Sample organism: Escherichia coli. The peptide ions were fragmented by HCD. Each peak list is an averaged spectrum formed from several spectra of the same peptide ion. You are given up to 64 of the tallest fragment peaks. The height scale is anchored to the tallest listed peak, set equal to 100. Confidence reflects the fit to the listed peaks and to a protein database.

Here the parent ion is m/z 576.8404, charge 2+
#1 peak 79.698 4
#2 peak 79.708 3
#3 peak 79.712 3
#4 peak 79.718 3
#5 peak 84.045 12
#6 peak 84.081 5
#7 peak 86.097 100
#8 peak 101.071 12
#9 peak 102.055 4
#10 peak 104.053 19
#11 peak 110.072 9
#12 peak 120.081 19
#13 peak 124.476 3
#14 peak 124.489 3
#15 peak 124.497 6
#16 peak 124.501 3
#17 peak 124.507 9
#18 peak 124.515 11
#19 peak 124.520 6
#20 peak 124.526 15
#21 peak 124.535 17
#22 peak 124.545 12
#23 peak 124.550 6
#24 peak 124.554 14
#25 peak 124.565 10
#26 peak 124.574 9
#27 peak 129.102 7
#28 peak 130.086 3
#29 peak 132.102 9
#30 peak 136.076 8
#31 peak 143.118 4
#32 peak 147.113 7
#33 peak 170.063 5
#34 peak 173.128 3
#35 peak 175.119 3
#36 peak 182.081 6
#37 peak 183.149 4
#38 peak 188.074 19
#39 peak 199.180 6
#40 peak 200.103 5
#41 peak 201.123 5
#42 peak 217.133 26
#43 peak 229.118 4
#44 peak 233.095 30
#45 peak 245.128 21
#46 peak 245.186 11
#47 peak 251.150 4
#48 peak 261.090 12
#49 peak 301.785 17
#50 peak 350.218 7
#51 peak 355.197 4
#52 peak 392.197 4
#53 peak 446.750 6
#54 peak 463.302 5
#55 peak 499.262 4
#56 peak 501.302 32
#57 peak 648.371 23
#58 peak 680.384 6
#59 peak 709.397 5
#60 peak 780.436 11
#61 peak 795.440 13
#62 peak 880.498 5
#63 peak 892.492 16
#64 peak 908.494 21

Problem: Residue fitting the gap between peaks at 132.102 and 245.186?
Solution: gap=113.084; residue=leucine or isoleucine (L/I); residue mass=113.084

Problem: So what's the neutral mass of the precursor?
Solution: 1151.666 Da, i.e. (m/z − 1.00728) × 2.

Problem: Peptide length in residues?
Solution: It contains 10 residues.

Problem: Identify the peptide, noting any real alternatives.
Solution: LDNRPLAQLL (0.99)

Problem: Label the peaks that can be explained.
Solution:
* 84.045 = imm(Q-NH3)
* 86.097 = imm(L/I)
* 101.071 = imm(Q)
* 132.102 = y1
* 201.123 = a2
* 229.118 = b2
* 245.186 = y2
* 499.262 = b4
* 709.397 = b6
* 780.436 = b7
* 880.498 = a8
* 908.494 = b8

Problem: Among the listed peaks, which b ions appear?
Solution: b2, b4, b6, b7 and b8.

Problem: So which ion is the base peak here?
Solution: Ion: imm(L/I). m/z: 86.097. Corresponds to the immonium ion of leucine or isoleucine.

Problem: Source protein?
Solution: Sigma-E factor regulatory protein RseB (rseB, P0AFX9), residues 65 to 74.